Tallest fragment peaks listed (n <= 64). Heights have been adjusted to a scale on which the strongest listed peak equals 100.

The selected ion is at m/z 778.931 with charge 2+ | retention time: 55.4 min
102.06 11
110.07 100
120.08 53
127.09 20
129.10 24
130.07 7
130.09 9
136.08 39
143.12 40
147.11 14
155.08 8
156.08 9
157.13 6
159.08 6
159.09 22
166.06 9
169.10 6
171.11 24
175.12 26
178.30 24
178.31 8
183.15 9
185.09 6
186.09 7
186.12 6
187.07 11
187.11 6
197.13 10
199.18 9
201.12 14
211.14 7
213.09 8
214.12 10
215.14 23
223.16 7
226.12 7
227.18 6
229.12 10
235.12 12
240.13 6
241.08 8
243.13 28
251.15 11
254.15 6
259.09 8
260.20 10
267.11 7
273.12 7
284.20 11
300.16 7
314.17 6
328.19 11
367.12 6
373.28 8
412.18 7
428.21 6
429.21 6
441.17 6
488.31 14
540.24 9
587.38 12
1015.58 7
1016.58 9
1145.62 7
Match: GLLEEGSANVVDLIK
P(correct): 0.99
Also possible: none in contention
Elemental formula: C68H117N17O24; Calculated monoisotopic mass: 1555.8457 Da; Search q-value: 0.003; Neutral mass: 1555.847 Da; Termini: one end was not made by the enzyme
Fragment matches: 143.12: a2, 129.10: y1-H2O, 171.11: b2, 147.11: y1, 488.31: y4, 587.38: y5, 102.06: Imm-E, 284.20: b3, 260.20: y2, 1016.58: y10 M+1, 130.09: y1-NH3, 373.28: y3, 1015.58: y10

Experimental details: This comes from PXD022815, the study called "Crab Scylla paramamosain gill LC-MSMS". The sample under study is from Scylla paramamosain. Gill proteins extracted with 8 M urea and sonication, cleaned up, separated by SDS-PAGE in five fractions, in-gel trypsin digestion, fractions pooled; C18 nanoLC with 194 min gradient on Orbitrap Fusion Lumos, DDA HCD; MaxQuant LFQ. The proteins were cleaved with trypsin. Mass spectrometer Orbitrap Fusion Lumos, fragmentation HCD.